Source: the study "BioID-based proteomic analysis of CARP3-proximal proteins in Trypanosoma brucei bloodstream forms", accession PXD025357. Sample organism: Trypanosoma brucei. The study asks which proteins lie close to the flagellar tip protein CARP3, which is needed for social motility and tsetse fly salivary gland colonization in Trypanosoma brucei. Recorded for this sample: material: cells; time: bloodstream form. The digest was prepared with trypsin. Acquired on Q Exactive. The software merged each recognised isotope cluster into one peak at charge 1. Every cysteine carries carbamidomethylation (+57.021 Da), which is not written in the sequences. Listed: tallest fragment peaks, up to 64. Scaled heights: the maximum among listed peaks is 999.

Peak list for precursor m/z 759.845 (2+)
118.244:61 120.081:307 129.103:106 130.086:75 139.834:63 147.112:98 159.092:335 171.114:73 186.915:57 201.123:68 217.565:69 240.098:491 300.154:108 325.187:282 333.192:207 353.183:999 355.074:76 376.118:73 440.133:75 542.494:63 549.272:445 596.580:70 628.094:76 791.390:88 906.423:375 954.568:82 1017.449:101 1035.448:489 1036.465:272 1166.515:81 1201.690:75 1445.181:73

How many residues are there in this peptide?
Number of residues: 12.

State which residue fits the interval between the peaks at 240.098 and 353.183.
The gap comes to 113.085. The residue that fits is leucine or isoleucine (L/I), residue mass 113.084.

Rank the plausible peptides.
- [Gln->pyro-Glu]-QQLMEDLESEWK: 99%

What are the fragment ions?
147.112 is y_1; 333.192 is y_2; 549.272 is y_4; 791.390 is y_6; 906.423 is y_7; 1035.448 is y_8; 1166.515 is y_9; 240.098 is b_2; 353.183 is b_3; 129.103 is y_1-18; 130.086 is y_1-17; 1017.449 is y_8-18; 325.187 is a_3; 376.118 is MED internal; 159.092 is immonium W

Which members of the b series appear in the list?
b2 and b3.

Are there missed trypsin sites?
None.